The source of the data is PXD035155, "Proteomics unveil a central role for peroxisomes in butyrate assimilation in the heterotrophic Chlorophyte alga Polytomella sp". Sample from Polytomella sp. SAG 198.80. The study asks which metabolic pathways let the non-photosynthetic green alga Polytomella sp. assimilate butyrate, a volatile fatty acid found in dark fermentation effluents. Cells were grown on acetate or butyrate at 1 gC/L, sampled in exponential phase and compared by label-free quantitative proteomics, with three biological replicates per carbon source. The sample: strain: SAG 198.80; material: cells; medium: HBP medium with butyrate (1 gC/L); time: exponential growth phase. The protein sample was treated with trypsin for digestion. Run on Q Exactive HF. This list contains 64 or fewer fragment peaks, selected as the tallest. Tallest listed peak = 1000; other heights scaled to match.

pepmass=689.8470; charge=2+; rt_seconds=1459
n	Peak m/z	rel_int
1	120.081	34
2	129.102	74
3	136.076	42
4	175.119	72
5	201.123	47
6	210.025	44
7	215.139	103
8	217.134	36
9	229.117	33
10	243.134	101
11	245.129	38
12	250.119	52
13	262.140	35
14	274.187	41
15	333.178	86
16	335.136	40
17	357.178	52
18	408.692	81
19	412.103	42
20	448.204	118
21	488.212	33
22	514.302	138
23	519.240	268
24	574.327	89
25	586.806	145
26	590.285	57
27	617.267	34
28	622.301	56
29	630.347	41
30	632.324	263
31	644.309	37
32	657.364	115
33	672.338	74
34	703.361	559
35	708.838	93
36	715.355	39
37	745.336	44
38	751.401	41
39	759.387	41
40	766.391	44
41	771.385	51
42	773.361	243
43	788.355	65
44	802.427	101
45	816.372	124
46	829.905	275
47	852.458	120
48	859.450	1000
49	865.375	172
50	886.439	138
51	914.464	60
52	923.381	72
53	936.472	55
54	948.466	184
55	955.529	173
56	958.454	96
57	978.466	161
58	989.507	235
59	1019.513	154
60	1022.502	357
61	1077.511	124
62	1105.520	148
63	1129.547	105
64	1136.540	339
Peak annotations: y2 (262.140), y3 (333.178), y4 (448.204), y5 (519.240), y6 (632.324), y7 (703.361), y8 (802.427), y9 (859.450), y10 (1022.502), b2 (243.134), b3 (357.178), y1-H2O (129.102), b9-NH3 (914.464), a2 (215.139), internal-NYG (335.136), immonium Y (136.076)
Best candidate: LENYGVALADADK
Assignment confidence: 99%
Competing matches: nothing close
Error: +1.3 ppm
Intensity explained: 41%
Bond coverage: 10 of 12
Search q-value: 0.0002
Neutral mass: 1377.679 Da
Residues whose order the peaks leave open: L1-E2, D12-K13